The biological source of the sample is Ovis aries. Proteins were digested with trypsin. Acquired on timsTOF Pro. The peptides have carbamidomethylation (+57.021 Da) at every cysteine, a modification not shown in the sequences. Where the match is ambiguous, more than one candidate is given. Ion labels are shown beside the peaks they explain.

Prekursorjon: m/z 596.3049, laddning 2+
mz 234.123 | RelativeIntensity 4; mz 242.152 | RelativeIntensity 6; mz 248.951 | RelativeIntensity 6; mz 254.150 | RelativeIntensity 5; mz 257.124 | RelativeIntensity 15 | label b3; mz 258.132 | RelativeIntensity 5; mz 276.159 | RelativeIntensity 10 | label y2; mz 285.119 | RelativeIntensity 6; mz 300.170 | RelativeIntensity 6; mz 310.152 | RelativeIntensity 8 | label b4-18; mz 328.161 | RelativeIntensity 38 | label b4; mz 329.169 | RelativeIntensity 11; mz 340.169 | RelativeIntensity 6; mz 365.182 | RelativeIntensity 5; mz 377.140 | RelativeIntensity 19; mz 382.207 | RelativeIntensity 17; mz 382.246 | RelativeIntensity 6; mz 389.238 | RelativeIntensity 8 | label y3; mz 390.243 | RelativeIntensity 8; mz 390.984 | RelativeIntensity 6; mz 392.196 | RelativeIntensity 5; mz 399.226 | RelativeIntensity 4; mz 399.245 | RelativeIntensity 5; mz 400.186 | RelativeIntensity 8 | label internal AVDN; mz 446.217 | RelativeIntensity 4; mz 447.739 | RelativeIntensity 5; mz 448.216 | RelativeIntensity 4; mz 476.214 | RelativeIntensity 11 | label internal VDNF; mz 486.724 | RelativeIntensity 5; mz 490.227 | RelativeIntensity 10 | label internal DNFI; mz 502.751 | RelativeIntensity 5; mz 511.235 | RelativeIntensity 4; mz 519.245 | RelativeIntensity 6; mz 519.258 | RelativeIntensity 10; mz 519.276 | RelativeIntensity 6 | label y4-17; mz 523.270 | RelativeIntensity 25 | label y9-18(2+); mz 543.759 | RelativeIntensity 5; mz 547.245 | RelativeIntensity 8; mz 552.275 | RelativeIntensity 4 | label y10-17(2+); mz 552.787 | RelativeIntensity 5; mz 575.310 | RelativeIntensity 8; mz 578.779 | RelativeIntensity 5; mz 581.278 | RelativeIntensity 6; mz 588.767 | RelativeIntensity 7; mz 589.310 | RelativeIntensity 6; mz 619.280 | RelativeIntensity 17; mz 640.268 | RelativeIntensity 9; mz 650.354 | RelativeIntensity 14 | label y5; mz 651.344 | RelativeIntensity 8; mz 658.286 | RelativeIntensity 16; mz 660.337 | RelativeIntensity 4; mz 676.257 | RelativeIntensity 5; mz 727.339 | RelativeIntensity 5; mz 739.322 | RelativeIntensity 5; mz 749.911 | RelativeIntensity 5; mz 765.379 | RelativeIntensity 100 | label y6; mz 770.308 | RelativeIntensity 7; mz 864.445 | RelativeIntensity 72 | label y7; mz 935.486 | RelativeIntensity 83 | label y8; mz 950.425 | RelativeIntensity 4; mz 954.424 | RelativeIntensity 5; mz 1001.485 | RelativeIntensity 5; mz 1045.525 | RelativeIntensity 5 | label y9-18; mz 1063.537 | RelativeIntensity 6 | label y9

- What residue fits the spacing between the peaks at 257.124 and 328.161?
  The gap equals 71.037 and corresponds to alanine (A), which has a residue mass of 71.037.

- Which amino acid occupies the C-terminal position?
  Residue: lysine (K).

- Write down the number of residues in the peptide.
  11 residues long.

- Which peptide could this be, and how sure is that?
  AGQAVDNFIEK
Probability correct: 99%

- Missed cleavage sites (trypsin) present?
  No.

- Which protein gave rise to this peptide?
  6-phosphogluconate dehydrogenase, decarboxylating (PGD, P00349), residues 77 to 87 (not unique: other genes encoding it, 1).